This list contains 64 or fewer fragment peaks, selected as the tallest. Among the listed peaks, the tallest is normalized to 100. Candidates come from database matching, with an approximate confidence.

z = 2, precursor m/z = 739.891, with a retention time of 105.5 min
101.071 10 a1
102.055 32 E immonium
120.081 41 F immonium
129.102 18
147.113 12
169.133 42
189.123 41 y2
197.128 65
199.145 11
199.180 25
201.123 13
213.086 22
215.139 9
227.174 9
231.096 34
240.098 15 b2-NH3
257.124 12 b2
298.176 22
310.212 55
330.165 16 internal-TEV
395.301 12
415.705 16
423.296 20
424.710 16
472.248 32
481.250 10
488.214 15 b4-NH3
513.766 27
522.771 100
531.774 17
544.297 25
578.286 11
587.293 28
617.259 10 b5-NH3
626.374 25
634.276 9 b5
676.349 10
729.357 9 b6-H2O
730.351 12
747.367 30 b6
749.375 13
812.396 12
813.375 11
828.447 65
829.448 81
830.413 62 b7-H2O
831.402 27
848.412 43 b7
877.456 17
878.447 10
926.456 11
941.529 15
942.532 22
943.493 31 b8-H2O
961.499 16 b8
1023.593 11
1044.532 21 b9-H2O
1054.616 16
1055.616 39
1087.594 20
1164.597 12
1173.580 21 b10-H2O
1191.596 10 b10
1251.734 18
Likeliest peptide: QQFTELTITEVVA
Est. probability: 99%
Formula: C66H107N15O23; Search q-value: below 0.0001; Order not shown by the fragments: F3-E5, T9-E10, V12-A13
Likely also present: LIPVLIPDNEILK, 2+, precursor 738.95. Ions: y1 147.113, b2 227.174, b4 423.296, y7 828.447, y8 941.529, y9 1054.616

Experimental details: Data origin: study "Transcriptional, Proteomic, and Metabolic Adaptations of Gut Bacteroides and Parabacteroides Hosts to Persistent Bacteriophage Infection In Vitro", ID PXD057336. Digestion of the proteins employed trypsin. Measured on Orbitrap Exploris 480 (HCD).